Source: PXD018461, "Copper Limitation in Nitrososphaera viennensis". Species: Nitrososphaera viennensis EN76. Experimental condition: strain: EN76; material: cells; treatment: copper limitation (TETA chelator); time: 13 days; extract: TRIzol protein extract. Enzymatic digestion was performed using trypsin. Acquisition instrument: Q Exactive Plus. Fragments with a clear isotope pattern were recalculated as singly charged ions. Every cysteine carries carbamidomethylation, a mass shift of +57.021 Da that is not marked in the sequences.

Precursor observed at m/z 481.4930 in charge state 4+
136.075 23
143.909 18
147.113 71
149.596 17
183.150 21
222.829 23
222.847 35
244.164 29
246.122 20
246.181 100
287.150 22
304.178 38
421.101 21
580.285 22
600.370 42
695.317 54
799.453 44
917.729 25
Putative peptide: FRFEDADDKPVEIDVK
Estimated confidence: 0.90
Chemical formula: C86H131N21O29
Explained intensity: 56%
Cleavages seen: 6 of 15
Source protein: Uncharacterized protein (NVIE_017240, A0A060HKI6)
Protein positions: 93-108
Observed mass: 1921.943 Da
Peaks accounted for:
136.075 23 ?
143.909 18 ?
147.113 71 y1+
149.596 17 ?
183.150 21 ?
222.829 23 ?
222.847 35 ?
244.164 29 ?
246.122 20 ?
246.181 100 y2+
287.150 22 b2-NH3+
304.178 38 b2+
421.101 21 ?
580.285 22 b4+
600.370 42 ?
695.317 54 b5+
799.453 44 y7+
917.729 25 ?